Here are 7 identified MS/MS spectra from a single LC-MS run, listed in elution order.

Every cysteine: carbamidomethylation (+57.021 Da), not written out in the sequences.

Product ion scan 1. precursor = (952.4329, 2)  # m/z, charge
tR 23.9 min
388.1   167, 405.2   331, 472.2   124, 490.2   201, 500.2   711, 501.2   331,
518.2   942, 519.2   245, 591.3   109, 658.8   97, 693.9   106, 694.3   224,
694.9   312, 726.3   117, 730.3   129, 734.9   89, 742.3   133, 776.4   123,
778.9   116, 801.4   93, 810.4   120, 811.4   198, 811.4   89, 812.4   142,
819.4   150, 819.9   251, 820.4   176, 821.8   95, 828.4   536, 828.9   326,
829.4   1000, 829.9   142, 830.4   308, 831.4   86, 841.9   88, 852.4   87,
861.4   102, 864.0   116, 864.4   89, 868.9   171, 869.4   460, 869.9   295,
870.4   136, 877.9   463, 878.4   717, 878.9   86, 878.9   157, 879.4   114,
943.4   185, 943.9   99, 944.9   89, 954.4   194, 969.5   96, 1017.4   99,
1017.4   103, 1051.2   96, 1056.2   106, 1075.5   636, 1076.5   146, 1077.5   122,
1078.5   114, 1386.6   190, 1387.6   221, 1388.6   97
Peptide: SDDSIPDVPQKQDETVM
Probability: 90%
Theoretical neutral mass: 1902.8517 Da; Precursor error: -0.2 ppm; From protein: Reticulon-4 (RTN4, Q9NQC3); Measured neutral mass: 1902.851 Da
Peak identities:
388.1   167 = unknown, 405.2   331 = b4+, 472.2   124 = unknown, 490.2   201 = a5+, 500.2   711 = b5-H2O+, 501.2   331 = unknown,
518.2   942 = b5+, 519.2   245 = b5+ isotope, 591.3   109 = unknown, 658.8   97 = unknown, 693.9   106 = y12++, 694.3   224 = unknown,
694.9   312 = unknown, 726.3   117 = unknown, 730.3   129 = b7+, 734.9   89 = unknown, 742.3   133 = unknown, 776.4   123 = unknown,
778.9   116 = unknown, 801.4   93 = a8+, 810.4   120 = unknown, 811.4   198 = b8-H2O+, 811.4   89 = unknown, 812.4   142 = unknown,
819.4   150 = unknown, 819.9   251 = unknown, 820.4   176 = unknown, 821.8   95 = unknown, 828.4   536 = b15++, 828.9   326 = unknown,
829.4   1000 = b8+, 829.9   142 = unknown, 830.4   308 = unknown, 831.4   86 = unknown, 841.9   88 = unknown, 852.4   87 = unknown,
861.4   102 = unknown, 864.0   116 = unknown, 864.4   89 = unknown, 868.9   171 = unknown, 869.4   460 = unknown, 869.9   295 = unknown,
870.4   136 = unknown, 877.9   463 = b16++, 878.4   717 = unknown, 878.9   86 = unknown, 878.9   157 = unknown, 879.4   114 = unknown,
943.4   185 = precursor-H2O++, 943.9   99 = unknown, 944.9   89 = unknown, 954.4   194 = unknown, 969.5   96 = unknown, 1017.4   99 = unknown,
1017.4   103 = unknown, 1051.2   96 = unknown, 1056.2   106 = unknown, 1075.5   636 = y9+, 1076.5   146 = y9+ isotope, 1077.5   122 = unknown,
1078.5   114 = unknown, 1386.6   190 = y12+, 1387.6   221 = unknown, 1388.6   97 = unknown

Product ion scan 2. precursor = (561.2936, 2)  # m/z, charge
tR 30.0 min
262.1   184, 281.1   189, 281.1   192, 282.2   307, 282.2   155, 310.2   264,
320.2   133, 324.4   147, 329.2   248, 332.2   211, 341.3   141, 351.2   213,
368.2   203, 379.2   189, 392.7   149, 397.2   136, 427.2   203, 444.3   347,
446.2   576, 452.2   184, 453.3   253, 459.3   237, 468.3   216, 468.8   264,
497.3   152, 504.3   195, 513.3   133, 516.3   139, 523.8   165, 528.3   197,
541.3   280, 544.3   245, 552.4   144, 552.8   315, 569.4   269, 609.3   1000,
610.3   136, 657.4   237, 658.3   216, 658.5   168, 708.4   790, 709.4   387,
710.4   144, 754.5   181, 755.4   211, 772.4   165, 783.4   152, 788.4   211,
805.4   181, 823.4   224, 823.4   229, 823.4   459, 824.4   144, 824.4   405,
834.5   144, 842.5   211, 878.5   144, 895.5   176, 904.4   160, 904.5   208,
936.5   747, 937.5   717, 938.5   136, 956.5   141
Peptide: GQLDVKISDF
Probability: 99%
Theoretical neutral mass: 1120.5764 Da; Precursor error: -3.4 ppm; From protein: Microtubule-associated protein 2 (MAP2, P11137); Measured neutral mass: 1120.573 Da
Peak identities:
262.1   184 = unknown, 281.1   189 = y2+ or b3-H2O+, 281.1   192 = unknown, 282.2   307 = b3-NH3+, 282.2   155 = unknown, 310.2   264 = unknown,
320.2   133 = unknown, 324.4   147 = unknown, 329.2   248 = unknown, 332.2   211 = unknown, 341.3   141 = unknown, 351.2   213 = unknown,
368.2   203 = y3+, 379.2   189 = unknown, 392.7   149 = unknown, 397.2   136 = b4-NH3+, 427.2   203 = unknown, 444.3   347 = unknown,
446.2   576 = unknown, 452.2   184 = unknown, 453.3   253 = unknown, 459.3   237 = unknown, 468.3   216 = unknown, 468.8   264 = y8++,
497.3   152 = unknown, 504.3   195 = unknown, 513.3   133 = b5+, 516.3   139 = unknown, 523.8   165 = unknown, 528.3   197 = unknown,
541.3   280 = unknown, 544.3   245 = unknown, 552.4   144 = precursor-H2O++, 552.8   315 = unknown, 569.4   269 = unknown, 609.3   1000 = y5+,
610.3   136 = y5+ isotope, 657.4   237 = unknown, 658.3   216 = unknown, 658.5   168 = unknown, 708.4   790 = y6+, 709.4   387 = y6+ isotope,
710.4   144 = unknown, 754.5   181 = b7+, 755.4   211 = unknown, 772.4   165 = unknown, 783.4   152 = unknown, 788.4   211 = unknown,
805.4   181 = y7-H2O+, 823.4   224 = unknown, 823.4   229 = unknown, 823.4   459 = y7+, 824.4   144 = y7+ isotope, 824.4   405 = unknown,
834.5   144 = unknown, 842.5   211 = unknown, 878.5   144 = unknown, 895.5   176 = unknown, 904.4   160 = unknown, 904.5   208 = unknown,
936.5   747 = y8+, 937.5   717 = unknown, 938.5   136 = unknown, 956.5   141 = b9+

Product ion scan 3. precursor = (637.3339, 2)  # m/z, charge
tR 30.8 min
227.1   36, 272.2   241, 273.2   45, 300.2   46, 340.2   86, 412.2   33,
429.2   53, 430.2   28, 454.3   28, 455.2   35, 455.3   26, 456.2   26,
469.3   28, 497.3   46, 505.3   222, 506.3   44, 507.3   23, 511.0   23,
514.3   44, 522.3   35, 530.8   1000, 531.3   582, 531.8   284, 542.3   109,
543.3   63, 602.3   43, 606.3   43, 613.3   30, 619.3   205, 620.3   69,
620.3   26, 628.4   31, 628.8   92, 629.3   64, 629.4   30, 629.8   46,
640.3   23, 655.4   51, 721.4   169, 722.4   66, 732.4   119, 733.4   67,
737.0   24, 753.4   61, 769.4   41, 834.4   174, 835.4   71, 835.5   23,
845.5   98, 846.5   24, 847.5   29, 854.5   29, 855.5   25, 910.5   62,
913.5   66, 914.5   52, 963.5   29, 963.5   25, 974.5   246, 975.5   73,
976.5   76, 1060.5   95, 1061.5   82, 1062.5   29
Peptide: WIEILNPNKM(ox)
Probability: 99%
Theoretical neutral mass: 1272.6536 Da; Precursor error: -0.3 ppm; From protein: Lactoylglutathione lyase (GLO1, Q04760); Measured neutral mass: 1272.653 Da
Peak identities:
227.1   36 = unknown, 272.2   241 = a2+, 273.2   45 = unknown, 300.2   46 = b2+, 340.2   86 = unknown, 412.2   33 = unknown,
429.2   53 = b3+, 430.2   28 = unknown, 454.3   28 = unknown, 455.2   35 = unknown, 455.3   26 = unknown, 456.2   26 = unknown,
469.3   28 = unknown, 497.3   46 = unknown, 505.3   222 = y4+, 506.3   44 = y4+ isotope, 507.3   23 = unknown, 511.0   23 = unknown,
514.3   44 = a4+, 522.3   35 = unknown, 530.8   1000 = unknown, 531.3   582 = unknown, 531.8   284 = unknown, 542.3   109 = b4+,
543.3   63 = unknown, 602.3   43 = y5-NH3+, 606.3   43 = unknown, 613.3   30 = unknown, 619.3   205 = y5+, 620.3   69 = y5+ isotope,
620.3   26 = unknown, 628.4   31 = unknown, 628.8   92 = unknown, 629.3   64 = unknown, 629.4   30 = unknown, 629.8   46 = unknown,
640.3   23 = unknown, 655.4   51 = b5+, 721.4   169 = unknown, 722.4   66 = unknown, 732.4   119 = y6+, 733.4   67 = y6+ isotope,
737.0   24 = unknown, 753.4   61 = unknown, 769.4   41 = b6+, 834.4   174 = unknown, 835.4   71 = unknown, 835.5   23 = unknown,
845.5   98 = y7+, 846.5   24 = y7+ isotope, 847.5   29 = unknown, 854.5   29 = unknown, 855.5   25 = unknown, 910.5   62 = unknown,
913.5   66 = unknown, 914.5   52 = unknown, 963.5   29 = b8-NH3+, 963.5   25 = unknown, 974.5   246 = y8+, 975.5   73 = y8+ isotope,
976.5   76 = unknown, 1060.5   95 = unknown, 1061.5   82 = unknown, 1062.5   29 = unknown

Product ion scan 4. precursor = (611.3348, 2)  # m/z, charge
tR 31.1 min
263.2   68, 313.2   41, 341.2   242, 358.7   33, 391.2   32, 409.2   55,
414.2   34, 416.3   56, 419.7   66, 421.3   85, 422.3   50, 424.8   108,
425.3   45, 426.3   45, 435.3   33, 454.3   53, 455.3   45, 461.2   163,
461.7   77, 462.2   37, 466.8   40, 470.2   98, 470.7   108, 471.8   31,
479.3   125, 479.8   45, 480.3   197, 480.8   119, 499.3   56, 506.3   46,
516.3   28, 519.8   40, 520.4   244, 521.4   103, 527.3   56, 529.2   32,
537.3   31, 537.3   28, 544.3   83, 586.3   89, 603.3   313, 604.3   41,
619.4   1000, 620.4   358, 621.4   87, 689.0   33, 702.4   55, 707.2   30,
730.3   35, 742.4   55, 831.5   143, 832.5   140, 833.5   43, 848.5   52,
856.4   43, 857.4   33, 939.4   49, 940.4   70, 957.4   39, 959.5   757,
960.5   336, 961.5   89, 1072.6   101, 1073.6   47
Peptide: IAVHVVPDQLM
Probability: 99%
Theoretical neutral mass: 1220.6587 Da; Precursor error: -3.0 ppm; From protein: Macrophage migration inhibitory factor (MIF, P14174); Measured neutral mass: 1220.655 Da
Peak identities:
263.2   68 = y2+, 313.2   41 = unknown, 341.2   242 = unknown, 358.7   33 = unknown, 391.2   32 = y3+, 409.2   55 = unknown,
414.2   34 = unknown, 416.3   56 = unknown, 419.7   66 = unknown, 421.3   85 = b4+, 422.3   50 = unknown, 424.8   108 = unknown,
425.3   45 = unknown, 426.3   45 = unknown, 435.3   33 = unknown, 454.3   53 = unknown, 455.3   45 = unknown, 461.2   163 = unknown,
461.7   77 = unknown, 462.2   37 = unknown, 466.8   40 = unknown, 470.2   98 = unknown, 470.7   108 = unknown, 471.8   31 = unknown,
479.3   125 = unknown, 479.8   45 = unknown, 480.3   197 = b9++, 480.8   119 = unknown, 499.3   56 = unknown, 506.3   46 = y4+,
516.3   28 = unknown, 519.8   40 = unknown, 520.4   244 = b5+, 521.4   103 = b5+ isotope, 527.3   56 = unknown, 529.2   32 = unknown,
537.3   31 = unknown, 537.3   28 = unknown, 544.3   83 = unknown, 586.3   89 = y5-NH3+, 603.3   313 = y5+, 604.3   41 = y5+ isotope,
619.4   1000 = b6+, 620.4   358 = b6+ isotope, 621.4   87 = unknown, 689.0   33 = unknown, 702.4   55 = y6+, 707.2   30 = unknown,
730.3   35 = unknown, 742.4   55 = unknown, 831.5   143 = b8+, 832.5   140 = unknown, 833.5   43 = unknown, 848.5   52 = unknown,
856.4   43 = unknown, 857.4   33 = unknown, 939.4   49 = unknown, 940.4   70 = unknown, 957.4   39 = unknown, 959.5   757 = b9+,
960.5   336 = b9+ isotope, 961.5   89 = unknown, 1072.6   101 = b10+, 1073.6   47 = b10+ isotope

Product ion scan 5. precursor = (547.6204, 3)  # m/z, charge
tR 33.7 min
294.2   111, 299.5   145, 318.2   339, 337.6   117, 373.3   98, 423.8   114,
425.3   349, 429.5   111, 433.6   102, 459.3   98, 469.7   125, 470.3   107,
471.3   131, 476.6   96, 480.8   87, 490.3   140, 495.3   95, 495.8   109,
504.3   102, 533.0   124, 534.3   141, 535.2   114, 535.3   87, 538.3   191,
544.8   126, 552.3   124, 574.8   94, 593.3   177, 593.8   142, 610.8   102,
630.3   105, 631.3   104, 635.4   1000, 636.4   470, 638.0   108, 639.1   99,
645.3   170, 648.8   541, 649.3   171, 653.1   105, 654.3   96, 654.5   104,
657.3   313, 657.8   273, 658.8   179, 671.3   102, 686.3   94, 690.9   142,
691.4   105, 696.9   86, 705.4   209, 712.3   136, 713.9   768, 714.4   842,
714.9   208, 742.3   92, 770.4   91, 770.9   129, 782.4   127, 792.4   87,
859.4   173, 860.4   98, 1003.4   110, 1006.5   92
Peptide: TLIQKCDFPIMKF
Probability: 99%
Theoretical neutral mass: 1639.8466 Da; Precursor error: -4.4 ppm; From protein: Lactoylglutathione lyase (GLO1, Q04760); Measured neutral mass: 1639.839 Da
Peak identities:
294.2   111 = y2+, 299.5   145 = unknown, 318.2   339 = y5++, 337.6   117 = unknown, 373.3   98 = unknown, 423.8   114 = unknown,
425.3   349 = y3+, 429.5   111 = unknown, 433.6   102 = unknown, 459.3   98 = unknown, 469.7   125 = unknown, 470.3   107 = unknown,
471.3   131 = unknown, 476.6   96 = unknown, 480.8   87 = unknown, 490.3   140 = unknown, 495.3   95 = unknown, 495.8   109 = unknown,
504.3   102 = unknown, 533.0   124 = unknown, 534.3   141 = unknown, 535.2   114 = unknown, 535.3   87 = unknown, 538.3   191 = y4+,
544.8   126 = unknown, 552.3   124 = b9++, 574.8   94 = unknown, 593.3   177 = y9++, 593.8   142 = unknown, 610.8   102 = unknown,
630.3   105 = unknown, 631.3   104 = unknown, 635.4   1000 = y5+, 636.4   470 = y5+ isotope, 638.0   108 = unknown, 639.1   99 = unknown,
645.3   170 = unknown, 648.8   541 = unknown, 649.3   171 = unknown, 653.1   105 = unknown, 654.3   96 = unknown, 654.5   104 = unknown,
657.3   313 = y10++, 657.8   273 = unknown, 658.8   179 = unknown, 671.3   102 = unknown, 686.3   94 = unknown, 690.9   142 = unknown,
691.4   105 = unknown, 696.9   86 = unknown, 705.4   209 = unknown, 712.3   136 = unknown, 713.9   768 = y11++, 714.4   842 = unknown,
714.9   208 = unknown, 742.3   92 = unknown, 770.4   91 = y12++, 770.9   129 = unknown, 782.4   127 = y6+, 792.4   87 = unknown,
859.4   173 = b7+, 860.4   98 = b7+ isotope, 1003.4   110 = unknown, 1006.5   92 = b8+

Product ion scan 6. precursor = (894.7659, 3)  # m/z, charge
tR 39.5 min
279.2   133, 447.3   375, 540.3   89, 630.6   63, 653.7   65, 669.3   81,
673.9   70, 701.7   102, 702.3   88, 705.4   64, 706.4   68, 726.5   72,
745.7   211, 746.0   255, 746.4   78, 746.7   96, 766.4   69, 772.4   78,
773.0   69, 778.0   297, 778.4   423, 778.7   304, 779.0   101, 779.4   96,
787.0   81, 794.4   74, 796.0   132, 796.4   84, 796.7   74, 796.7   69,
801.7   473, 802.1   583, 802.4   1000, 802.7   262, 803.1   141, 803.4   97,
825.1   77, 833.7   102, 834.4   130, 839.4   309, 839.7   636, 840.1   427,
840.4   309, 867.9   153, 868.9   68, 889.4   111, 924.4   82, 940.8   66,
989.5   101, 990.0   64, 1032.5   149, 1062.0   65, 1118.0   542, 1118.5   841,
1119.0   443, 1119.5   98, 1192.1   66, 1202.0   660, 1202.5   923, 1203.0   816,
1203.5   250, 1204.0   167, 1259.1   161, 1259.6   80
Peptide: EITGKKTTDEELEEMLESGNPAIF as its M+1 isotope
Probability: 90%
Theoretical neutral mass: 2680.2789 Da; From protein: Syntaxin-3 (STX3, Q13277); Measured neutral mass: 2681.276 Da (M+1 peak)
Peak identities:
279.2   133 = y2+, 447.3   375 = y4+, 540.3   89 = unknown, 630.6   63 = unknown, 653.7   65 = unknown, 669.3   81 = unknown,
673.9   70 = unknown, 701.7   102 = unknown, 702.3   88 = unknown, 705.4   64 = y7+, 706.4   68 = unknown, 726.5   72 = unknown,
745.7   211 = unknown, 746.0   255 = b20+++, 746.4   78 = unknown, 746.7   96 = unknown, 766.4   69 = unknown, 772.4   78 = unknown,
773.0   69 = unknown, 778.0   297 = unknown, 778.4   423 = b21+++, 778.7   304 = unknown, 779.0   101 = unknown, 779.4   96 = unknown,
787.0   81 = unknown, 794.4   74 = unknown, 796.0   132 = unknown, 796.4   84 = unknown, 796.7   74 = unknown, 796.7   69 = unknown,
801.7   473 = unknown, 802.1   583 = unknown, 802.4   1000 = b14++, 802.7   262 = unknown, 803.1   141 = unknown, 803.4   97 = unknown,
825.1   77 = unknown, 833.7   102 = unknown, 834.4   130 = y8+, 839.4   309 = unknown, 839.7   636 = b23+++, 840.1   427 = unknown,
840.4   309 = unknown, 867.9   153 = b15++, 868.9   68 = unknown, 889.4   111 = unknown, 924.4   82 = b16++, 940.8   66 = unknown,
989.5   101 = b17++, 990.0   64 = unknown, 1032.5   149 = b18++, 1062.0   65 = unknown, 1118.0   542 = unknown, 1118.5   841 = b20++,
1119.0   443 = unknown, 1119.5   98 = unknown, 1192.1   66 = unknown, 1202.0   660 = unknown, 1202.5   923 = b22++, 1203.0   816 = unknown,
1203.5   250 = unknown, 1204.0   167 = unknown, 1259.1   161 = b23++, 1259.6   80 = unknown

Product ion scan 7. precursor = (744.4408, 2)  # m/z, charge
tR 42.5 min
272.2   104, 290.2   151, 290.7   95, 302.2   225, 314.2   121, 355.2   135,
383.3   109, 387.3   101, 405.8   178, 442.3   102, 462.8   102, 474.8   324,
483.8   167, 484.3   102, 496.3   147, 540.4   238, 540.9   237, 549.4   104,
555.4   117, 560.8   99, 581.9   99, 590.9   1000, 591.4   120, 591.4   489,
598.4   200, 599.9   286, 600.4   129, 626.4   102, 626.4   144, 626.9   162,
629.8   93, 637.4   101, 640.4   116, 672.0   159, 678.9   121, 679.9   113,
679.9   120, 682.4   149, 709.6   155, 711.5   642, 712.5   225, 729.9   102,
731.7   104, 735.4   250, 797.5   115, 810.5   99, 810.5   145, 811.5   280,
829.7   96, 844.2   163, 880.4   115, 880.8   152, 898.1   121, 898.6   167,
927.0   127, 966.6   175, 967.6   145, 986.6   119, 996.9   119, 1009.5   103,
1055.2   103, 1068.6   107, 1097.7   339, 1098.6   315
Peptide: RLISQIVSSITASL
Probability: 99%
Theoretical neutral mass: 1486.8719 Da; Precursor error: -3.3 ppm; Measured neutral mass: 1486.867 Da
Peak identities:
272.2   104 = y3-H2O+, 290.2   151 = y3+, 290.7   95 = unknown, 302.2   225 = unknown, 314.2   121 = unknown, 355.2   135 = a3+,
383.3   109 = b3+, 387.3   101 = unknown, 405.8   178 = unknown, 442.3   102 = a4+, 462.8   102 = unknown, 474.8   324 = unknown,
483.8   167 = unknown, 484.3   102 = unknown, 496.3   147 = unknown, 540.4   238 = unknown, 540.9   237 = unknown, 549.4   104 = unknown,
555.4   117 = unknown, 560.8   99 = unknown, 581.9   99 = unknown, 590.9   1000 = b11-H2O++, 591.4   120 = unknown, 591.4   489 = y6+,
598.4   200 = b5+, 599.9   286 = unknown, 600.4   129 = unknown, 626.4   102 = unknown, 626.4   144 = unknown, 626.9   162 = unknown,
629.8   93 = unknown, 637.4   101 = unknown, 640.4   116 = unknown, 672.0   159 = unknown, 678.9   121 = unknown, 679.9   113 = unknown,
679.9   120 = unknown, 682.4   149 = unknown, 709.6   155 = unknown, 711.5   642 = b6+, 712.5   225 = b6+ isotope, 729.9   102 = unknown,
731.7   104 = unknown, 735.4   250 = precursor-H2O++, 797.5   115 = unknown, 810.5   99 = unknown, 810.5   145 = b7+, 811.5   280 = unknown,
829.7   96 = unknown, 844.2   163 = unknown, 880.4   115 = unknown, 880.8   152 = unknown, 898.1   121 = unknown, 898.6   167 = unknown,
927.0   127 = unknown, 966.6   175 = b9-H2O+, 967.6   145 = unknown, 986.6   119 = unknown, 996.9   119 = unknown, 1009.5   103 = unknown,
1055.2   103 = unknown, 1068.6   107 = unknown, 1097.7   339 = b10+, 1098.6   315 = unknown

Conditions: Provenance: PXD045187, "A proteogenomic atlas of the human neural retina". Material from Homo sapiens was analysed. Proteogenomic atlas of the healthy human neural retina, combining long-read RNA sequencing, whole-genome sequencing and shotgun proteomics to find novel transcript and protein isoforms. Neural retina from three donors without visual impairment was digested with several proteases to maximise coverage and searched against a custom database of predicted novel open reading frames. Conditions of this sample: material: neural retina; clinical group: healthy (no visual impairment). The proteins underwent chymotrypsin digestion. Instrument = timsTOF Pro 2. Fragments were measured at unit resolution, so match them within 0.5 m/z.